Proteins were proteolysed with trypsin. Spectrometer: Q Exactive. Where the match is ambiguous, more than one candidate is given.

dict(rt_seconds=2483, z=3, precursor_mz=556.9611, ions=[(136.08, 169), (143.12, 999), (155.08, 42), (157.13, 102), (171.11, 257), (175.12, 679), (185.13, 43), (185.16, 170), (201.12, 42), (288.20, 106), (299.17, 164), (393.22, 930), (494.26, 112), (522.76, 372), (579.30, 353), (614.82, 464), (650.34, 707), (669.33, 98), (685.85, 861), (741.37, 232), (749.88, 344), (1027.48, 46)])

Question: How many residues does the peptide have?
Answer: 16 residues.

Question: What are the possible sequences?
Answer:
#1 GIQAAAISGDVPQ[Deamidated]RER (very likely, 95%)

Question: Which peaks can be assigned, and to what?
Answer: 143.12 is a(2), 157.13 is AI-28 internal, 171.11 is b(2), 175.12 is y(1), 185.13 is AI internal, 201.12 is IS internal, 299.17 is b(3), 393.22 is y(6)^2+, 522.76 is y(9)^2+, 579.30 is y(10)^2+, 614.82 is y(11)^2+, 650.34 is y(12)^2+, 669.33 is y(5)-17, 685.85 is y(13)^2+, 741.37 is y(14)-17^2+, 749.88 is y(14)^2+, 1027.48 is y(9)-17

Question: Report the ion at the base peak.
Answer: Assignment for m/z 143.12: a(2), i.e. the first 2 residues (GI), charge 1+, minus CO.